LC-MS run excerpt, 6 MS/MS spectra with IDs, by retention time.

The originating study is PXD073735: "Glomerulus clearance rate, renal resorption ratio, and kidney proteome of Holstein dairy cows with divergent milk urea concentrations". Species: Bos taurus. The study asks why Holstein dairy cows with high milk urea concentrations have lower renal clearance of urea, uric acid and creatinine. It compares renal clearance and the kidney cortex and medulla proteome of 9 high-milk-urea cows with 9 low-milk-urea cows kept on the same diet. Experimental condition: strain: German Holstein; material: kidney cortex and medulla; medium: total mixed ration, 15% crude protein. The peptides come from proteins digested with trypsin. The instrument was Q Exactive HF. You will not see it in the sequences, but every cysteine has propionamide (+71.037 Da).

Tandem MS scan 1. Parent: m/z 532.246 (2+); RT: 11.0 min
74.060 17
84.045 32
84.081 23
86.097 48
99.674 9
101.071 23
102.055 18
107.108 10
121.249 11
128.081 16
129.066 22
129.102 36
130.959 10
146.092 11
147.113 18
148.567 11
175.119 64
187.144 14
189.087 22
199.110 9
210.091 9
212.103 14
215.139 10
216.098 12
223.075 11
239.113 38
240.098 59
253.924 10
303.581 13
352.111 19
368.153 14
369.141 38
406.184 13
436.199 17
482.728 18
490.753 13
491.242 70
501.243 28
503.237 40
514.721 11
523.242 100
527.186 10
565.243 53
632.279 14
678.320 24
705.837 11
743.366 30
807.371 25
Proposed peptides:
#1 QQEIEM(ox)NR (prob. 0.99)
Calculated mass: 1062.4764 Da; Explained intensity: 53%; Bond coverage: 5 of 7; Source protein: Unconventional myosin-VI (MYO6, E1BPK6); Stretches of unproven order: M6-N7
Fragment annotation:
| m/z | ion |
|---|---|
| 175.119 | y1 |
| 436.199 | y3 |
| 565.243 | y4 |
| 678.320 | y5 |
| 807.371 | y6 |
| 501.243 | y4-CH4SO |
| 743.366 | y6-CH4SO |
| 239.113 | b2-H2O |
| 240.098 | b2-NH3 |
| 368.153 | b3-H2O |
| 369.141 | b3-NH3 |
| 101.071 | a1 |
| 523.242 | precursor-H2O 2+ |
| 84.045 | Imm-E-H2O |
| 86.097 | Imm-L/I |
| 102.055 | Imm-E |

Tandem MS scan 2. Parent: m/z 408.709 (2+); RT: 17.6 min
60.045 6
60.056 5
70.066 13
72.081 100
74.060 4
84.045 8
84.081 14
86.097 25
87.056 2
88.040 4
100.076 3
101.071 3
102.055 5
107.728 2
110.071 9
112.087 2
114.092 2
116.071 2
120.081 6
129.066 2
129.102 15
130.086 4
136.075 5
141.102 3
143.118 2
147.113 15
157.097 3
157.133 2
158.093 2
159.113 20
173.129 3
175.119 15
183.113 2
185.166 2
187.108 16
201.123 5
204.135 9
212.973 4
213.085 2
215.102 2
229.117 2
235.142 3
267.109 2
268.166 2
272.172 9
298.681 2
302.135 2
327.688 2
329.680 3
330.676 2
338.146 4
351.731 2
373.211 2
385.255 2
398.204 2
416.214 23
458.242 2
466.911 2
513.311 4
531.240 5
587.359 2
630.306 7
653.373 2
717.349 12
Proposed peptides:
#1 VSVDPDGK (prob. 0.99)
Calculated mass: 815.4025 Da; Explained intensity: 59%; Bond coverage: 5 of 7; Source protein: ATP-dependent RNA helicase SUPV3L1, mitochondrial (SUPV3L1, A0AAF6DLT1); Stretches of unproven order: V1-S2, P5-D6
Fragment annotation:
| m/z | ion |
|---|---|
| 147.113 | y1 |
| 204.135 | y2 |
| 416.214 | y4 |
| 531.240 | y5 |
| 630.306 | y6 |
| 187.108 | b2 |
| 129.102 | y1-H2O |
| 130.086 | y1-NH3 |
| 302.135 | y3-NH3 |
| 398.204 | y4-H2O |
| 268.166 | b3-H2O |
| 159.113 | a2 |
| 213.085 | DP internal |
| 215.102 | VD internal |
| 60.045 | Imm-S |
| 70.066 | Imm-P |
| 72.081 | Imm-V |
| 84.081 | Imm-K-NH3 |
| 88.040 | Imm-D |

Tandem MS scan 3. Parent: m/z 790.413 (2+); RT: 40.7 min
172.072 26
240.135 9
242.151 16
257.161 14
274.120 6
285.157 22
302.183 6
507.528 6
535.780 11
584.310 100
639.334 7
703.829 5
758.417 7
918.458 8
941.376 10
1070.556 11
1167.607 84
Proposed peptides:
#1 GNIQPPNTEGNIGIR (prob. 0.90)
Calculated mass: 1578.8114 Da; Explained intensity: 86%; Bond coverage: 5 of 14; Source protein: Acyl-coenzyme A synthetase ACSM1, mitochondrial (ACSM1, Q9BEA2); Stretches of unproven order: G1-N2, P6-T8, E9-R15
Fragment annotation:
| m/z | ion |
|---|---|
| 758.417 | y7 |
| 1070.556 | y10 |
| 535.780 | y10 2+ |
| 1167.607 | y11 |
| 584.310 | y11 2+ |
| 172.072 | b2 |
| 285.157 | b3 |
| 639.334 | y12-H2O 2+ |
| 257.161 | a3 |
| 242.151 | IQ internal |

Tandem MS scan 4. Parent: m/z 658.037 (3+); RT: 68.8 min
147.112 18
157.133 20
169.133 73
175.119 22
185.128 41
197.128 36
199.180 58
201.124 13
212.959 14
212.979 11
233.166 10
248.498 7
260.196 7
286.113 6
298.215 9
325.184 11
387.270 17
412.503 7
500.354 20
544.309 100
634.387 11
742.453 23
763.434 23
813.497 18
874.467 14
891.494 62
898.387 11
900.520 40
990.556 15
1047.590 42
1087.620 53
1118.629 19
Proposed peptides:
#1 ALVTLGNNAAFSANQIVIR (prob. 0.99)
Calculated mass: 1971.0902 Da; Explained intensity: 32%; Bond coverage: 9 of 18; Source protein: Armadillo repeat containing 10 (ARMC10, A0ABI0NM64); Stretches of unproven order: A1-L2, V3-A9, N14-Q15, V17-I18
Fragment annotation:
| m/z | ion |
|---|---|
| 175.119 | y1 |
| 387.270 | y3 |
| 500.354 | y4 |
| 742.453 | y6 |
| 813.497 | y7 |
| 900.520 | y8 |
| 1047.590 | y9 |
| 1118.629 | y10 |
| 185.128 | b2 |
| 157.133 | a2 |
| 286.113 | GNN internal |
Apparently also in the isolation window: LLPVQENFLLK, charge 2, m/z 657.39; its peaks: y1 147.112, y2 260.196, y5 634.387, y6 763.434, y7 891.494, y8 990.556

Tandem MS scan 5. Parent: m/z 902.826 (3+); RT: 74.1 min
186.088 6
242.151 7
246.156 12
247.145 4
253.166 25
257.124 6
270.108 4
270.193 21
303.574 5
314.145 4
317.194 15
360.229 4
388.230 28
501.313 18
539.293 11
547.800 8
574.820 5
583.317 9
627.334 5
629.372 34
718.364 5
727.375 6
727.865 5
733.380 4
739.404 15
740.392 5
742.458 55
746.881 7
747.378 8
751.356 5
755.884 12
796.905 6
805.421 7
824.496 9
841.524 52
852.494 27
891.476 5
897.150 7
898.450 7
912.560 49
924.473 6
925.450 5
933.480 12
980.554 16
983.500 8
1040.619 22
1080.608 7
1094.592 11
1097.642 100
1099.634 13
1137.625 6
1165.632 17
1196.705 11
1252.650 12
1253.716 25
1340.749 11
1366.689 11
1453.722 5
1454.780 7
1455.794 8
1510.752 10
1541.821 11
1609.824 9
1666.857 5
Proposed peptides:
#1 LRPGDSIIQNASNSGVGQAVIQIAAAR (prob. 0.99)
Calculated mass: 2705.4573 Da; Explained intensity: 90%; Bond coverage: 21 of 26; Source protein: Enoyl-[acyl-carrier-protein] reductase, mitochondrial (MECR, A0AAA9RUC1); Stretches of unproven order: L1-R2, P3-D5, S6-I7, A26-R27
Fragment annotation:
| m/z | ion |
|---|---|
| 246.156 | y2 |
| 317.194 | y3 |
| 388.230 | y4 |
| 501.313 | y5 |
| 629.372 | y6 |
| 742.458 | y7 |
| 841.524 | y8 |
| 912.560 | y9 |
| 1040.619 | y10 |
| 1097.642 | y11 |
| 1196.705 | y12 |
| 1253.716 | y13 |
| 1340.749 | y14 |
| 1454.780 | y15 |
| 1541.821 | y16 |
| 270.193 | b2 |
| 539.293 | b5 |
| 739.404 | b7 |
| 852.494 | b8 |
| 980.554 | b9 |
| 1094.592 | b10 |
| 547.800 | b10 2+ |
| 1165.632 | b11 |
| 583.317 | b11 2+ |
| 1252.650 | b12 |
| 1366.689 | b13 |
| 1453.722 | b14 |
| 727.375 | b14 2+ |
| 1510.752 | b15 |
| 755.884 | b15 2+ |
| 1609.824 | b16 |
| 805.421 | b16 2+ |
| 1666.857 | b17 |
| 933.480 | b19 2+ |
| 824.496 | y8-NH3 |
| 1080.608 | y11-NH3 |
| 253.166 | b2-NH3 |
| 718.364 | b14-H2O 2+ |
| 746.881 | b15-H2O 2+ |
| 747.378 | b15-NH3 2+ |
| 796.905 | b16-NH3 2+ |
| 924.473 | b19-H2O 2+ |
| 897.150 | precursor-NH3 3+ |
| 186.088 | NA internal |
| 242.151 | IQ internal |
| 257.124 | GQA internal |
| 270.108 | PGD internal |
| 314.145 | QNA internal |
| 1455.794 | y15 M+1 |

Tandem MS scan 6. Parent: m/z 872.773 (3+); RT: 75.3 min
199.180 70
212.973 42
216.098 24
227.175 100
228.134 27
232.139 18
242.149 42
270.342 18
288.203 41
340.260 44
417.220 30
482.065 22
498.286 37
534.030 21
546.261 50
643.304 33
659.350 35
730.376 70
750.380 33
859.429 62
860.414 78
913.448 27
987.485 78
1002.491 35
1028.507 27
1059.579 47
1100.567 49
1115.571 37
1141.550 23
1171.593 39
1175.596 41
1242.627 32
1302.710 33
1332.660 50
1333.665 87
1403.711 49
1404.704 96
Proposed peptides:
#1 PSSLLGSAM(ox)PASTSAAALQEALENAGR (prob. 0.99)
Calculated mass: 2615.2861 Da; Explained intensity: 38%; Bond coverage: 13 of 26; Source protein: Nuclear pore complex protein Nup155 (NUP155, A0A3Q1M9F3); Stretches of unproven order: P1-L5, G6-M9, P10-A11, S12-A15, N24-A25, G26-R27
Fragment annotation:
| m/z | ion |
|---|---|
| 232.139 | y2 |
| 417.220 | y4 |
| 546.261 | y5 |
| 659.350 | y6 |
| 730.376 | y7 |
| 859.429 | y8 |
| 987.485 | y9 |
| 1100.567 | y10 |
| 1171.593 | y11 |
| 1242.627 | y12 |
| 498.286 | b5 |
| 860.414 | b9 |
| 1028.507 | b11 |
| 216.098 | GSA internal |